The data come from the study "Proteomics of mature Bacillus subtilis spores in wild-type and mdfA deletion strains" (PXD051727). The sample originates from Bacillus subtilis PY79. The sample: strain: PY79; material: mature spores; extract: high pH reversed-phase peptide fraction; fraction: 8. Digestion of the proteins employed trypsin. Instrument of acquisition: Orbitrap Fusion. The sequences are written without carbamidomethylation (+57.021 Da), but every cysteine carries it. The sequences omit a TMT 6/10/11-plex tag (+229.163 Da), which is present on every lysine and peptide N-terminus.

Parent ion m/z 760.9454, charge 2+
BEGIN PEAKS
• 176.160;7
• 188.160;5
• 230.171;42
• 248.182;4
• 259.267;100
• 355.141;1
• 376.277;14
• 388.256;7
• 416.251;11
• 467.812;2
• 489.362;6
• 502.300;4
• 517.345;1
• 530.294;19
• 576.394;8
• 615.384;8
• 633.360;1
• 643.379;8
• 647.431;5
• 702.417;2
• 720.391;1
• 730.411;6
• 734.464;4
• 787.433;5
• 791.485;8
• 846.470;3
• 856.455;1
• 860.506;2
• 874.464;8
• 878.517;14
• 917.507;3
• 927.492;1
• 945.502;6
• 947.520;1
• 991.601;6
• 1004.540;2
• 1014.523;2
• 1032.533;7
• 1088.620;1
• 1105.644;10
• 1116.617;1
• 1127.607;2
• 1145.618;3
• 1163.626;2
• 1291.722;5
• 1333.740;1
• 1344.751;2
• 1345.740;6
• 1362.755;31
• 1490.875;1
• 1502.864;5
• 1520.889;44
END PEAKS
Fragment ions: 230.17 (cleaved tag), 376.28 (y1), 388.26 (a1), 416.25 (b1), 489.36 (y2), 502.30 (a2), 530.29 (b2), 576.39 (y3), 615.38 (a3), 643.38 (b3), 647.43 (y4), 702.42 (a4), 730.41 (b4), 734.46 (y5), 787.43 (b5), 791.49 (y6), 846.47 (a6), 856.46 (b6-H2O), 860.51 (y7-H2O), 874.46 (b6), 878.52 (y7), 917.51 (a7), 927.49 (b7-H2O), 945.50 (b7), 991.60 (y8), 1004.54 (a8), 1014.52 (b8-H2O), 1032.53 (b8), 1088.62 (y9-NH3), 1105.64 (y9), 1127.61 (b9-H2O), 1145.62 (b9), 1520.89 (prec)
Sequences that fit:
1) WNLSGSASLK - 99%
Share of listed intensity explained: 60%; Cleavages seen: 9 of 9; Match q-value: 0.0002; Protein match: Mannose-6-phosphate isomerase ManA (manA, O31646); Residues: 252-261